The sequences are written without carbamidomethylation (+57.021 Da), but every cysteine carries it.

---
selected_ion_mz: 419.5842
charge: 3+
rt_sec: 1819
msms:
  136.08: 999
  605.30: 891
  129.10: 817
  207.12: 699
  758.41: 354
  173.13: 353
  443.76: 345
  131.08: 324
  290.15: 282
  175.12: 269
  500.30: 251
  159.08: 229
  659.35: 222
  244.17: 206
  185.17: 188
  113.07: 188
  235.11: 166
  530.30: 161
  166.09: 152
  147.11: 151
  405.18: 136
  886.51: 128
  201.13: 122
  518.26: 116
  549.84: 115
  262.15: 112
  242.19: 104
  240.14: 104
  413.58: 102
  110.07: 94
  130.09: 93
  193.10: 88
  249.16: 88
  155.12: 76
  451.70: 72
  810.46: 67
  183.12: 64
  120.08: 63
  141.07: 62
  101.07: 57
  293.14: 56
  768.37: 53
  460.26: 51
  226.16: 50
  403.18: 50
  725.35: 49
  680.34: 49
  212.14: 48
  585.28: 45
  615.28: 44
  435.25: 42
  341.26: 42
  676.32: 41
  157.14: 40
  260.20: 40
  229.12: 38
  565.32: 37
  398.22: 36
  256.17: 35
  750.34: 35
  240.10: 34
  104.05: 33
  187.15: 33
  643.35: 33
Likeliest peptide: GTVIKVEGTQPK
Est. probability: 99%
Molecular formula: C55H97N15O18
Intensity explained: 38%
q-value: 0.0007
Order not shown by the fragments: G1-T2, G8-Q10
Assignments: y1-H2O = 129.10 | y7 = 758.41 | y8^2 = 443.76 | a2 = 131.08 | y9^2 = 500.30 | b2 = 159.08 | y6 = 659.35 | y2 = 244.17 | y5 = 530.30 | y1 = 147.11 | y8 = 886.51 | y10^2 = 549.84 | b3-H2O = 240.14 | precursor-H2O^3 = 413.58 | y1-NH3 = 130.09 | b2-H2O = 141.07 | imm. Q = 101.07 | y2-H2O = 226.16 | y8-NH3^2 = 435.25 | VIK internal = 341.26
Probably co-isolated: AYSIDDR, charge 2, m/z 420.20; its peaks: y1 = 175.12 | b2 = 235.11 | y2 = 290.15 | y3 = 405.18 | y4 = 518.26 | y5 = 605.30 | y6 = 768.37

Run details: Recorded for this sample: material: bacterial cells; medium: meat simulation medium; time: exponential growth phase. Cleaved with trypsin. Instrument and fragmentation method: Q Exactive HF-X, HCD.